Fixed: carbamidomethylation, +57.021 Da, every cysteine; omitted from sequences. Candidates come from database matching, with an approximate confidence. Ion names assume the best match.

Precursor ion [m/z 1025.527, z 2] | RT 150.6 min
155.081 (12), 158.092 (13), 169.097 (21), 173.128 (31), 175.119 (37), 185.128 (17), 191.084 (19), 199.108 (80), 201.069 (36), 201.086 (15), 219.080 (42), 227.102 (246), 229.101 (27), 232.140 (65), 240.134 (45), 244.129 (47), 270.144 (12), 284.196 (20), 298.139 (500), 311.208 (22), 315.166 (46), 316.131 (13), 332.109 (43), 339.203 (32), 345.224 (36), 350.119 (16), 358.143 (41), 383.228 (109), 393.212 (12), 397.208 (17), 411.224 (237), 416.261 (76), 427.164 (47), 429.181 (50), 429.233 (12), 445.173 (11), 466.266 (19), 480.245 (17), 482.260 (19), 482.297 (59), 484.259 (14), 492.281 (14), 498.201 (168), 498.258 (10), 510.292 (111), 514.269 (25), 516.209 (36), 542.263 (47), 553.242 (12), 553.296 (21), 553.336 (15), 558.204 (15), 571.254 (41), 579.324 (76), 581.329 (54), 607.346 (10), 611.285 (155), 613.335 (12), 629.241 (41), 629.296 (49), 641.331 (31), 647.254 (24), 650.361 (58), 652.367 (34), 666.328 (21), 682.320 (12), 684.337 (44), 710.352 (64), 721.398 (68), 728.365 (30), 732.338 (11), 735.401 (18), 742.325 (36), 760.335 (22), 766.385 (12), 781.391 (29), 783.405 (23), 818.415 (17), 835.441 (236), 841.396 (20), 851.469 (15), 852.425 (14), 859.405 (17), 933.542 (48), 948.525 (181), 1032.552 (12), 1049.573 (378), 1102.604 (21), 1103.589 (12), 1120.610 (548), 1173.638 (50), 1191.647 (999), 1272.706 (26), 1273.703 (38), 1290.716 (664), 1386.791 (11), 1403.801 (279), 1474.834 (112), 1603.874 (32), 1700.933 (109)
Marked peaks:
175.12 → y(1)
232.14 → y(2)
345.22 → y(3)
416.26 → y(4)
579.32 → y(5)
650.36 → y(6)
721.40 → y(7)
835.44 → y(8)
948.53 → y(9)
1049.57 → y(10)
1120.61 → y(11)
1191.65 → y(12)
1290.72 → y(13)
1403.80 → y(14)
1474.83 → y(15)
1603.87 → y(16)
1700.93 → y(17)
219.08 → b(2)
350.12 → b(3)
647.25 → b(6)
760.34 → b(7)
859.41 → b(8)
158.09 → y(1)-17
818.42 → y(8)-17
1032.55 → y(10)-17
1102.60 → y(11)-18
1103.59 → y(11)-17
1173.64 → y(12)-18
1272.71 → y(13)-18
201.07 → b(2)-18
332.11 → b(3)-18
558.20 → b(5)-18
629.24 → b(6)-18
742.33 → b(7)-18
841.40 → b(8)-18
191.08 → a(2)
732.34 → a(7)
185.13 → internal AL
199.11 → internal PE-28
201.09 → internal EA
227.10 → internal PE
229.10 → internal MP
244.13 → internal AAT
284.20 → internal ALV
298.14 → internal PEA
316.13 → internal SMP
358.14 → internal MPE
411.22 → internal PEAL
429.18 → internal MPEA
445.17 → internal SMPE
510.29 → internal PEALV
581.33 → internal PEALVA
1273.70 → y(13)-18 iso1
Top hit: MSMPEALVAATINAAYALGR (0.99)
Modified residues: none
Explained intensity: 79%
Backbone bonds with an ion: 18 of 19
Organism: Dicentrarchus labrax
Measured neutral mass: 2049.039 Da

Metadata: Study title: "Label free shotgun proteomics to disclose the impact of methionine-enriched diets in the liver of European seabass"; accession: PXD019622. Species: Dicentrarchus labrax. Conditions of this sample: material: liver; time: 85 days of feeding. Cleaved with trypsin. Acquisition instrument: Q Exactive.